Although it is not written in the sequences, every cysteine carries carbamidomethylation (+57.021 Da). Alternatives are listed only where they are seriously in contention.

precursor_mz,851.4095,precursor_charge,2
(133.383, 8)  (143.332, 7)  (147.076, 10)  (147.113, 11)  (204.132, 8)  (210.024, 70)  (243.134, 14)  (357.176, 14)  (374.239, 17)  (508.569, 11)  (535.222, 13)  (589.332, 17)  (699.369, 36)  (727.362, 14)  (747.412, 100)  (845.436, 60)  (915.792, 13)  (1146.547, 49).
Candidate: IENAQGSGNNQNTQVK [90%]
PTMs: none; Precursor error: -2.0 ppm; Intensity explained: 26%; Protein match: tRNA ligase (TRL1, P09880); Organism: Saccharomyces cerevisiae; Stretches of unproven order: I1-E2, A4-Q5, G6-Q11, N12-T13, Q14-V15
Fragment annotation:
* 147.11 = y1+
* 243.13 = b2+
* 357.18 = b3+
* 374.24 = y3+
* 589.33 = y5+
* 1146.55 = y11+

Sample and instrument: Organism(s): Saccharomyces cerevisiae. Sample conditions: strain: S288c (ATCC 204508); material: tryptic digest of whole cells with spiked-in protein digests; spike-in mixture: sample 1. Protease for the digest: trypsin. Fragmentation by HCD; spectra measured on Q Exactive.